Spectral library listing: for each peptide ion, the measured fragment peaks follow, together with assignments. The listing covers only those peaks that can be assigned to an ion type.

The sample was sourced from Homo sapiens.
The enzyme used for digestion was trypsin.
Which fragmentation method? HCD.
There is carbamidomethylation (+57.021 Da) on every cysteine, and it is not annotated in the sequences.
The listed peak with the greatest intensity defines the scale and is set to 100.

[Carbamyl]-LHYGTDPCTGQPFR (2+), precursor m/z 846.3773
266.160,4.0 "a2"
273.134,4.3 "HY-CO internal"
294.155,60.5 "b2"
301.129,9.1 "HY internal"
402.210,2.6 "y3-NH3"
419.238,12.3 "y3"
429.223,3.1 "a3"
457.218,13.9 "b3"
514.239,6.6 "b4"
604.321,3.5 "y5"
615.285,2.9 "b5"
699.803,3.7 "y12^2+"
705.364,3.0 "y6"
712.303,2.1 "b6-H2O"
730.311,19.9 "b6"
759.330,6.1 "b13^2+"
768.336,45.7 "y13^2+"
837.862,14.6 "prec-NH3^2+"
962.448,100.0 "y8"
1077.476,9.4 "y9"
1178.522,8.1 "y10"
1235.543,51.3 "y11"
1273.514,3.1 "b11"
1398.608,51.6 "y12"
Est. probability: 99%

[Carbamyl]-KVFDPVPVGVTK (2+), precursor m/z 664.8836
120.081,56.3 "imm F"
129.102,44.7 "y1-H2O"
130.086,15.1 "y1-NH3"
144.113,55.7 "a1"
147.113,28.2 "y1"
169.133,19.7 "PV-CO internal"
197.128,15.9 "PV internal"
201.123,6.7 "VT internal"
243.181,50.0 "a2"
248.160,15.7 "y2"
254.149,57.6 "b2-NH3"
263.101,11.6 "FD internal"
271.176,38.4 "b2"
353.219,12.0 "VPVG internal"
398.748,13.7 "y8^2+"
401.217,10.1 "b3-NH3"
404.249,15.6 "y4"
418.245,7.3 "b3"
516.243,12.4 "b4-NH3"
533.269,6.5 "b4"
600.371,100.0 "y6"
796.491,95.5 "y8"
911.521,28.2 "y9"
1058.587,42.5 "y10"
Est. probability: 95%

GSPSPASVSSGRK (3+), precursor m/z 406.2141
117.066,20.5 "a2"
129.102,14.1 "y1-H2O"
130.086,2.5 "y1-NH3"
141.103,9.3 "PA-CO internal"
145.061,16.8 "b2"
147.113,4.6 "y1"
157.097,22.6 "SP-CO internal"
167.081,2.7 "SP-H2O internal"
169.097,9.1 "PA internal"
185.092,24.7 "SP internal"
224.137,2.2 "y4^2+"
238.118,5.0 "SPA-H2O internal"
256.128,9.7 "SPA internal"
267.654,11.5 "y5^2+"
317.186,2.5 "y6^2+"
352.192,2.0 "y7-NH3^2+"
353.183,2.6 "PSPA internal"
358.197,34.3 "y11^3+"
360.238,6.6 "y3"
360.702,4.2 "y7^2+"
396.223,6.3 "y8^2+"
400.216,2.7 "prec-H2O^3+"
435.745,9.8 "y9-H2O^2+"
440.215,10.2 "PSPAS internal"
444.749,100.0 "y9^2+"
447.269,14.2 "y4"
479.258,5.9 "y10-H2O^2+"
479.755,7.4 "y10-NH3^2+"
488.264,32.2 "y10^2+"
534.300,41.1 "y5"
536.793,22.8 "y11^2+"
633.367,7.5 "y6"
720.400,25.5 "y7"
791.441,9.6 "y8"
888.487,13.7 "y9"
Est. probability: 99%

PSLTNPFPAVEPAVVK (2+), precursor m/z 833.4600
120.081,26.8 "imm F"
129.102,24.4 "y1-H2O"
130.086,14.7 "y1-NH3"
147.112,31.5 "y1"
157.097,9.3 "a2"
167.081,23.6 "b2-H2O"
169.097,17.0 "PA internal"
171.112,8.9 "AV internal"
185.092,28.7 "b2"
216.098,8.3 "TN internal"
217.133,13.0 "PF-CO internal"
245.128,11.9 "PF internal"
246.180,16.1 "y2"
268.164,25.2 "PAV internal"
280.165,24.7 "b3-H2O"
298.175,20.8 "b3"
367.233,11.1 "PAVV internal"
381.212,32.8 "b4-H2O"
397.207,18.6 "PAVE internal"
455.271,8.8 "y9^2+"
495.259,17.0 "b5-H2O"
496.233,14.2 "b5-NH3"
512.284,12.6 "PFPAV internal"
513.267,19.7 "b5"
513.339,64.8 "y5"
641.328,18.2 "PFPAVE internal"
642.375,11.7 "y6"
741.454,9.4 "y7"
757.380,9.4 "b7"
824.946,10.3 "prec-NH3^2+"
909.540,97.4 "y9"
1056.605,14.7 "y10"
1153.661,100.0 "y11"
1267.708,16.3 "y12"
1368.748,13.2 "y13"
Est. probability: 99%